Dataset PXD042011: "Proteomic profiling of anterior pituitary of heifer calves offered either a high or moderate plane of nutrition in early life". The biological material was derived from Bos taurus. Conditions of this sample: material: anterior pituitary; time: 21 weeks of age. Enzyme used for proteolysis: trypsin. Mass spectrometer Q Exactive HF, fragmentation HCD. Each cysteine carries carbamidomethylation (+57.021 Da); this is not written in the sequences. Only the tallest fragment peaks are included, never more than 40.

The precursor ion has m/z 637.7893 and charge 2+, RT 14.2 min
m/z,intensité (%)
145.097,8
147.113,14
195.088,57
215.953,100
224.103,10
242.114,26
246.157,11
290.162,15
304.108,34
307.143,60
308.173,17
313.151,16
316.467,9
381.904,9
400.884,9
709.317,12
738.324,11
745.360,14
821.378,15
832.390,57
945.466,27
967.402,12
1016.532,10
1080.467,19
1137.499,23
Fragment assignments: 147.113 (y(1)) | 195.088 (b(2)) | 290.162 (b(3)-H2O) | 307.143 (y(2)) | 308.173 (b(3)) | 709.317 (y(6)) | 821.378 (b(8)-H2O) | 967.402 (y(8)) | 1137.499 (y(10))
Sequences that fit: {"HGLEETATECK": 0.99}
PTMs: only the fixed ones
Chemical formula: C51H83N15O21S
Calculated monoisotopic mass: 1273.5609 Da
Error: +2.5 ppm
Species: Bos taurus